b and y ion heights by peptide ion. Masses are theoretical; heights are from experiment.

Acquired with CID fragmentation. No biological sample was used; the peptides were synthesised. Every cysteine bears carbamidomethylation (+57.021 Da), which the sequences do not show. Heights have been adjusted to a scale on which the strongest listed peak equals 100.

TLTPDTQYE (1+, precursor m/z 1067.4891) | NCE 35
439.18 1 y3
540.23 2 y4
629.31 4 b6
752.31 100 y6
757.37 10 b7
853.36 48 y7
920.44 21 b8

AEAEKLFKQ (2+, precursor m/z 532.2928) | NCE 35
201.09 28 b2
272.12 8 b3
275.17 15 y2
332.21 2 y5^2+
396.73 2 y6^2+
401.17 14 b4
422.24 18 y3
432.25 100 y7^2+
459.26 7 b8^2+
496.77 26 y8^2+
535.32 2 y4
642.35 30 b6
663.42 25 y5
789.41 49 b7
792.46 14 y6
863.50 45 y7
917.51 74 b8

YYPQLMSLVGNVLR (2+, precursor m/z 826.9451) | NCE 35
288.20 1 y2
387.27 1 y3
501.31 4 y4
558.34 15 y5
657.40 9 y6
663.88 100 y12^2+
665.33 20 b5
745.41 2 y13^2+
770.49 5 y7
796.37 7 b6
857.52 10 y8
883.40 1 b7
988.56 9 y9
996.49 3 b8
1095.55 5 b9
1101.64 6 y10
1152.58 3 b10
1326.76 5 y12

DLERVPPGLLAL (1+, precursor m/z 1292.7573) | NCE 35
514.26 10 b4
583.38 1 y6
613.33 6 b5
680.43 34 y7
779.50 2 y8
864.46 2 b8
935.60 41 y9
977.54 1 b9
1064.65 11 y10
1090.63 3 b10
1161.66 9 b11
1177.73 100 y11

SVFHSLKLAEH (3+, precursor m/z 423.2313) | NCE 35
156.08 4 y1
187.11 8 b2
235.12 2 y4^2+
285.12 6 y2
299.17 2 y5^2+
334.18 1 b3
355.71 2 y6^2+
356.16 3 y3
399.23 6 y7^2+
400.23 4 b7^2+
456.77 2 b8^2+
467.76 11 y8^2+
469.24 6 y4
471.24 1 b4
541.29 100 y9^2+
556.81 3 b10^2+
590.83 3 y10^2+
671.35 2 b6
797.45 6 y7
799.45 1 b7

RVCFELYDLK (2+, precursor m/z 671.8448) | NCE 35
260.20 23 y2
375.22 4 y3
484.74 1 b7^2+
538.29 3 y4
563.28 2 b4
651.37 7 y5
692.32 14 b5
805.40 16 b6
968.47 11 b7
1083.49 100 b8
1186.58 1 y9
1196.58 24 b9

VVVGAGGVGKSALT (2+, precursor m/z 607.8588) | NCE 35
199.14 1 b2
233.15 4 y2
298.21 2 b3
391.22 1 y4
426.27 4 b5
456.27 1 b11^2+
483.29 6 b6
491.79 18 b12^2+
508.79 8 y12^2+
519.31 2 y5
540.31 6 b7
548.33 100 b13^2+
558.32 2 y13^2+
576.34 9 y6
639.38 10 b8
675.40 2 y7
696.40 2 b9
732.43 3 y8
789.45 8 y9
824.50 3 b10
860.48 1 y10
911.53 2 b11
917.51 5 y11
982.57 29 b12
1016.57 2 y12
1095.65 5 b13

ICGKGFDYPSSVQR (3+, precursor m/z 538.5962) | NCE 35
175.12 2 y1
274.12 12 b2
303.18 5 y2
331.14 1 b3
337.19 100 y6^2+
389.68 13 b7^2+
402.25 8 y3
418.72 14 y7^2+
459.24 2 b4
471.21 42 b8^2+
489.28 24 y4
516.26 2 b5
519.74 9 b9^2+
549.76 2 y9^2+
563.26 4 b10^2+
576.31 44 y5
578.28 2 y10^2+
606.77 2 b11^2+
642.32 2 y11^2+
656.31 6 b12^2+
663.33 7 b6
670.83 68 y12^2+
673.36 79 y6
720.33 2 b13^2+
750.85 47 y13^2+
778.36 16 b7
836.43 6 y7
941.42 45 b8